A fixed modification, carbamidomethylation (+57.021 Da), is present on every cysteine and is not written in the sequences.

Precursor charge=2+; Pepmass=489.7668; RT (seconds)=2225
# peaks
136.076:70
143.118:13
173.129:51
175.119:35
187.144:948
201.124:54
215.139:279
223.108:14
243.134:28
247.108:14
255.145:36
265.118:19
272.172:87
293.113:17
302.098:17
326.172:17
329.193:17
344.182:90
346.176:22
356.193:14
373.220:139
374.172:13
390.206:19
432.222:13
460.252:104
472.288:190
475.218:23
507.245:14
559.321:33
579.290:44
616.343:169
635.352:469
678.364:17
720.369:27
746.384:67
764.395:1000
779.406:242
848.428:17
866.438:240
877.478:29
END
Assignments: {"y1 +R": 175.119, "y2 +P": 272.172, "y3 +T": 373.220, "y4 +V": 472.288, "y5 +Y": 635.352, "y6 +E": 764.395, "y7 +L": 877.478, "b2 +TL": 215.139, "b3 +E": 344.182, "b4 +Y": 507.245, "y2-NH3": 255.145, "y3-NH3": 356.193, "y6-H2O": 746.384, "b3-H2O": 326.172, "a2": 187.144, "int LE": 243.134, "int EY-CO": 265.118, "int EY": 293.113, "immonium Y": 136.076}
Rank 1: TLEYVTPR
Confidence: almost certain, 99%
Mods: none | Chemical formula: C44H71N11O14 | Explained intensity: 75% | Cleavages seen: 7 of 7 | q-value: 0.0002 | From protein: 3-isopropylmalate dehydratase large subunit (leuC, A0A916KMC5) | Position in protein: 231-238 | Species: Dehalococcoides mccartyi | Stretches of unproven order: none
Further peaks fit a co-eluting peptide: ISYGVGVER (2+), giving b2 201.124, y4 460.252, y5 559.321, y6 616.343, y7 779.406, y8 866.438

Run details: Sampled organism(s): Dehalococcoides mccartyi CBDB1. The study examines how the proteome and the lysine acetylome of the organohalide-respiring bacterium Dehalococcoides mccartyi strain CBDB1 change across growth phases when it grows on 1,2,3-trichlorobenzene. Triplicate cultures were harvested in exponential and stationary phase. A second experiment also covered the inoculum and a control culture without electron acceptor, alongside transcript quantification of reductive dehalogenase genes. Recorded for this sample: strain: CBDB1; material: cells; medium: carbonate-buffered synthetic medium with acetate, hydrogen and 1,2,3-trichlorobenzene. Protein cleavage by trypsin.